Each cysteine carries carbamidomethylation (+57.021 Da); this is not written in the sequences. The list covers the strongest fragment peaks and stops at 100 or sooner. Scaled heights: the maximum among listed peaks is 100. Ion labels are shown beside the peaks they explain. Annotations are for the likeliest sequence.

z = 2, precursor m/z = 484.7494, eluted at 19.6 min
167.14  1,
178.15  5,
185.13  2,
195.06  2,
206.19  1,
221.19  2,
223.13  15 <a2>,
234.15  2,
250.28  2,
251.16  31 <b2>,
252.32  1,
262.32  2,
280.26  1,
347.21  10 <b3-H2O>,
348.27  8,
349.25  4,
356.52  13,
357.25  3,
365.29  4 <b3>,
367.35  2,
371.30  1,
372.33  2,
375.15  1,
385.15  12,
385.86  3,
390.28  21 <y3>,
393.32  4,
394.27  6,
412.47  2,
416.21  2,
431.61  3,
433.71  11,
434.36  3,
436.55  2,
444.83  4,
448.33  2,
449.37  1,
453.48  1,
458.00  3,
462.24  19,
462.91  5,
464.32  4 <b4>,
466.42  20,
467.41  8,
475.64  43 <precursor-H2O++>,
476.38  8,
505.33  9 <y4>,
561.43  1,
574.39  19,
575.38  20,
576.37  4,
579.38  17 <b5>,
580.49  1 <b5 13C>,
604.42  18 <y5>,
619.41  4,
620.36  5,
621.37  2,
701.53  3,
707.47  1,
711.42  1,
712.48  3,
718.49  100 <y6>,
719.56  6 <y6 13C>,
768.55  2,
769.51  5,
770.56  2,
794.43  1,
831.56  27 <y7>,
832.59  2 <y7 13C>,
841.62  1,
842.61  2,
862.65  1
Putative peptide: HLNVDQSR
Estimated confidence: 99%
Also possible: none close
Formula: C39H65N15O14 | Calculated mass: 967.4835 Da | Precursor mass error: +0.7 ppm | Share of listed intensity explained: 55% | From protein: Histidinol-phosphate aminotransferase (hisC, A6QF32) | Residues: 75-82 | Taxon: Staphylococcus aureus | Observed mass: 967.484 Da | Residues whose order the peaks leave open: Q6-R8

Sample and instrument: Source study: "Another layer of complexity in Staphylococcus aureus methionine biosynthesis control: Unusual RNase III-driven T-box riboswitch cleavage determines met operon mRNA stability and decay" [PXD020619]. The sample was sourced from Staphylococcus aureus subsp. aureus str. Newman. Cleavage enzyme: trypsin. Fragmentation | CID. Fragment m/z values are accurate only to about 0.5.